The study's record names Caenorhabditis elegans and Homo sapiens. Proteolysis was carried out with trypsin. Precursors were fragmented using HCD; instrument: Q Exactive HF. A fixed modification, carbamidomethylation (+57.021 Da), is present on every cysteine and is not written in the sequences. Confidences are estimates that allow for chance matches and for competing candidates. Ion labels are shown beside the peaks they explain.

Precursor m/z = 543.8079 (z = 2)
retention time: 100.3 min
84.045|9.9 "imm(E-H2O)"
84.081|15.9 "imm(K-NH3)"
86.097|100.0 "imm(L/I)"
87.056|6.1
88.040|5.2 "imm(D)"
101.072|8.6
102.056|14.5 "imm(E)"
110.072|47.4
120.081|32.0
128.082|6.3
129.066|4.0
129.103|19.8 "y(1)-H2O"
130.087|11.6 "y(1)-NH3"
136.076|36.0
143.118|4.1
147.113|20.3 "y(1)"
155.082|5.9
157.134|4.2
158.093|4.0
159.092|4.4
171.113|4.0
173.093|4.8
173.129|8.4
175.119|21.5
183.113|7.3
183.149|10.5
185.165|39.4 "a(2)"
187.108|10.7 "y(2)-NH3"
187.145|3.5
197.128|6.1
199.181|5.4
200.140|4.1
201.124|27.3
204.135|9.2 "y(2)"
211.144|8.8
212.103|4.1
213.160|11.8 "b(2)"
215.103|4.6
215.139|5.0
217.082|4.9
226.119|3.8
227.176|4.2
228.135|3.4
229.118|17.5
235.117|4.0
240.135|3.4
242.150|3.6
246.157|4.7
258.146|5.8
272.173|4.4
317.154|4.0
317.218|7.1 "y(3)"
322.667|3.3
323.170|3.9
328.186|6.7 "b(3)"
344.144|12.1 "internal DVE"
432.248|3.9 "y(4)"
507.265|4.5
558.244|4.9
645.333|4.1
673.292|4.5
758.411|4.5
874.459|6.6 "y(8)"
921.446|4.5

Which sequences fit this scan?
1. VIDVEVDIGK | 0.99

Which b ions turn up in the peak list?
b2 and b3.

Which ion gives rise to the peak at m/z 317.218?
Ion y(3) is the peak at m/z 317.218: the last 3 residues (IGK), charge 1+.

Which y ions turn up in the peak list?
y1, y2, y3, y4 and y8.